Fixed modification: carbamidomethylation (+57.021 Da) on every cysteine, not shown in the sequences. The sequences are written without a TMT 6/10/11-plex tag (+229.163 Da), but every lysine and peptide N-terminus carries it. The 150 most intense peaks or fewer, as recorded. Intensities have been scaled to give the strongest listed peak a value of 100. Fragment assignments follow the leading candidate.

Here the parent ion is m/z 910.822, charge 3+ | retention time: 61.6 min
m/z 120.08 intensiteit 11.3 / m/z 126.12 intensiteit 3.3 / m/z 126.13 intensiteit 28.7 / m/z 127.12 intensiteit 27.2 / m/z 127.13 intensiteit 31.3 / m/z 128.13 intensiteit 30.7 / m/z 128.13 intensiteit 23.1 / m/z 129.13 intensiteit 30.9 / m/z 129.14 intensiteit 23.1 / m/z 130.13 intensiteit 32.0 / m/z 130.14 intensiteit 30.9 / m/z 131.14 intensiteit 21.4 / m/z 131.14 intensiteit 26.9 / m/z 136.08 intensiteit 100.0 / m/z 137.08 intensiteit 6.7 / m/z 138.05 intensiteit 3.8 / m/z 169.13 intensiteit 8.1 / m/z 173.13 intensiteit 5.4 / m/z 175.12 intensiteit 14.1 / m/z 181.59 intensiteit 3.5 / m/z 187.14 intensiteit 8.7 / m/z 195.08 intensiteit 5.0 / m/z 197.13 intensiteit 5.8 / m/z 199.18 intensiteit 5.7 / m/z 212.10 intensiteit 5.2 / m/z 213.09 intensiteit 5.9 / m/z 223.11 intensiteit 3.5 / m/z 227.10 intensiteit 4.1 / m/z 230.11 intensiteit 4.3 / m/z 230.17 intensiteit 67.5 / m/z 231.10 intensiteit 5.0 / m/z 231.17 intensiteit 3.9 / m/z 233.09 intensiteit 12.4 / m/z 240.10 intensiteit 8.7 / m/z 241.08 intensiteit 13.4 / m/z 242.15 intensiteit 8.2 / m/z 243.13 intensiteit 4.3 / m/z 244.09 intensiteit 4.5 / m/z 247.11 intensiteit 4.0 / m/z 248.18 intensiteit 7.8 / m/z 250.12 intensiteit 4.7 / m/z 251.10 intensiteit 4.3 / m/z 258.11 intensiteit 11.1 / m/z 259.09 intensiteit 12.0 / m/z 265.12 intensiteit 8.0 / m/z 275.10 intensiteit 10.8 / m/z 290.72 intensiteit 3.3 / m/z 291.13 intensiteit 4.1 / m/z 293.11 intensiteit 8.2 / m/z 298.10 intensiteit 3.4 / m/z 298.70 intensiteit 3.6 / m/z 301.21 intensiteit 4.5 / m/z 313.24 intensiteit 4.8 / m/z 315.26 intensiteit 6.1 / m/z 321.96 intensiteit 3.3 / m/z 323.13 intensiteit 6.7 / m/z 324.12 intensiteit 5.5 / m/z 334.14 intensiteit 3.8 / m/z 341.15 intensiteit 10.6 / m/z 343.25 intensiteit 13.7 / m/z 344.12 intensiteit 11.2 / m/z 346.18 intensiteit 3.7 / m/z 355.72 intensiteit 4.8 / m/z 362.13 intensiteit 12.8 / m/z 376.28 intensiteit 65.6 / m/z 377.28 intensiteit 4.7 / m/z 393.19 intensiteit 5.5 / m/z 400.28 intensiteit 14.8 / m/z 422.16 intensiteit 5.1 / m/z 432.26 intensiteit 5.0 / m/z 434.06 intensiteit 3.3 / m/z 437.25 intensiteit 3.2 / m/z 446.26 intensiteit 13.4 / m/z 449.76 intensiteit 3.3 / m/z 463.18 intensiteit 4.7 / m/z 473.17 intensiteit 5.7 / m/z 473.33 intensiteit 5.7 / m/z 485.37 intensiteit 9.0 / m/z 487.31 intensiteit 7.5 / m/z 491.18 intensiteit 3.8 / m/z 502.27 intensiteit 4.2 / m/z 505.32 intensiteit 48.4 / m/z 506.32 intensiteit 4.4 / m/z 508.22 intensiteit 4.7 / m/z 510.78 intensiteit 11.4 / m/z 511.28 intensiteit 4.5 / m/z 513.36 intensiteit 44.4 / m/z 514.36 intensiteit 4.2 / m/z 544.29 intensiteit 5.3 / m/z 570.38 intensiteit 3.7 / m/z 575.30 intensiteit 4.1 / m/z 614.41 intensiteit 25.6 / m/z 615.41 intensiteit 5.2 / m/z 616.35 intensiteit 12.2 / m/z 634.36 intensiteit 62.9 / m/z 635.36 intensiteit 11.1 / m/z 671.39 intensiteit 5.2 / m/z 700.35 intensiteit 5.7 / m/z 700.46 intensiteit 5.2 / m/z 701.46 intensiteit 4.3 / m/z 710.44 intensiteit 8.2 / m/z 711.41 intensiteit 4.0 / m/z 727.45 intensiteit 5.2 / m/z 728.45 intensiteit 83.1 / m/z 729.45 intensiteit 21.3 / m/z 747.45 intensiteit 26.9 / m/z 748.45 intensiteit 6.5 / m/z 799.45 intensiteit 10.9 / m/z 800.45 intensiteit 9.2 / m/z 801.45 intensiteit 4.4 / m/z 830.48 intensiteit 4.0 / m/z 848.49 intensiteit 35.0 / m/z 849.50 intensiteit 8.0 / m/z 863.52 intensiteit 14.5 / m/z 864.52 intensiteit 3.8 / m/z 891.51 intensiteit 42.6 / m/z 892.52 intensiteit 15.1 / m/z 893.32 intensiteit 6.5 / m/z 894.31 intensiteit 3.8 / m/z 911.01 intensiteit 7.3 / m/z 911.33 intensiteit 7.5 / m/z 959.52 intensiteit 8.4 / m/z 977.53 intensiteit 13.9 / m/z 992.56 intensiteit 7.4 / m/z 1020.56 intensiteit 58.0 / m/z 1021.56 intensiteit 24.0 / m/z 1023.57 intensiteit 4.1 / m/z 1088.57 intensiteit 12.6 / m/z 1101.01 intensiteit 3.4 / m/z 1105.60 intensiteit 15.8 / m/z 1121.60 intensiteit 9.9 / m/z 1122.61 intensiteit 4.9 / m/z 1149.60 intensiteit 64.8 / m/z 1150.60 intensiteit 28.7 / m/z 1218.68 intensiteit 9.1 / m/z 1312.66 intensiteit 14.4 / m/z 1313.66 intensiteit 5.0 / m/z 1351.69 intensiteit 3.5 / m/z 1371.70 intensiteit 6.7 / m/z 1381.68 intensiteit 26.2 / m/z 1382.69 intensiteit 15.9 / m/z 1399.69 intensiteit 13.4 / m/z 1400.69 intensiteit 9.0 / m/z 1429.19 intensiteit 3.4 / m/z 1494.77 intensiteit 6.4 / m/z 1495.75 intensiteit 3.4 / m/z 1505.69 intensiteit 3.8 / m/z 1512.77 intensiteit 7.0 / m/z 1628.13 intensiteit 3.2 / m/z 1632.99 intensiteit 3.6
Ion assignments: 136.08 [imm(Y)], 728.45 [b5], 230.17 [tag ion], 376.28 [y1], 1149.60 [b8], 634.36 [y3], 1020.56 [b7], 505.32 [y2], 513.36 [b3], 891.51 [b6], 848.49 [y5], 130.13 [reporter], 127.13 [reporter], 129.13 [reporter], 130.14 [reporter], 128.13 [reporter], 1150.60 [b8 M+1], 126.13 [reporter], 127.12 [reporter], 131.14 [reporter], 747.45 [y4], 1381.68 [b10-18], 614.41 [b4], 1021.56 [b7 M+1], 128.13 [reporter], 129.14 [reporter], 131.14 [reporter], 729.45 [b5 M+1], 1382.69 [b10-18 M+1], 1105.60 [y7], 892.52 [b6 M+1], 400.28 [b2], 863.52 [a6], 1312.66 [b9], 977.53 [y6], 343.25 [b1], 241.08 [internal EE-18], 1399.69 [b10], 1088.57 [y7-17], 233.09 [internal YS-18], 616.35 [y3-18], 259.09 [internal EE], 635.36 [y3 M+1], 258.11 [internal QE], 275.10 [internal YE-18], 1121.60 [a8], 1218.68 [y8], 485.37 [a3], 1400.69 [b10 M+1], 240.10 [internal QE-18], 959.52 [y6-18], 710.44 [b5-18], 242.15 [internal IQ], 293.11 [internal YE], 849.50 [y5 M+1], 265.12 [internal YE-28], 487.31 [y2-18], 992.56 [a7], 1512.77 [b11], 137.08 [imm(Y) M+1], 1371.70 [a10], 748.45 [y4 M+1], 1494.77 [b11-18], 315.26 [a1], 213.09 [internal ET-18], 544.29 [y7-18(2+)], 700.46 [a5], 615.41 [b4 M+1], 422.16 [internal YEE], 231.10 [internal ET], 1313.66 [b9 M+1], 1122.61 [a8 M+1], 377.28 [y1 M+1], 506.32 [y2 M+1], 230.11 [internal QE-28], 251.10 [internal YS], 243.13 [internal IE], 701.46 [a5 M+1], 514.36 [b3 M+1], 830.48 [y5-18], 231.17 [tag ion M+1], 864.52 [a6 M+1], 223.11 [internal YS-28], 1495.75 [b11-17], 126.12 [reporter]
Peptide candidates:
  IGITNYEEYSLIQETIEEK (99%)
PTMs: only the fixed ones; Elemental formula: C117[13C]8H198N24[15N]2O41; Calculated monoisotopic mass: 2729.4417 Da; Bonds covered: 18 of 18; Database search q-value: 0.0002; Source protein: Talin 2 (Tln2, D3ZA84); Position in protein: 123-141; Protein's organism: Rattus norvegicus; Observed mass: 2729.444 Da

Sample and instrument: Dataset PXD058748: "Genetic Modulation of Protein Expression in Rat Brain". The sample was obtained from Rattus norvegicus. Experimental condition: material: whole brain. Cleaved with trypsin. Mass spectrometer Orbitrap Fusion, fragmentation HCD.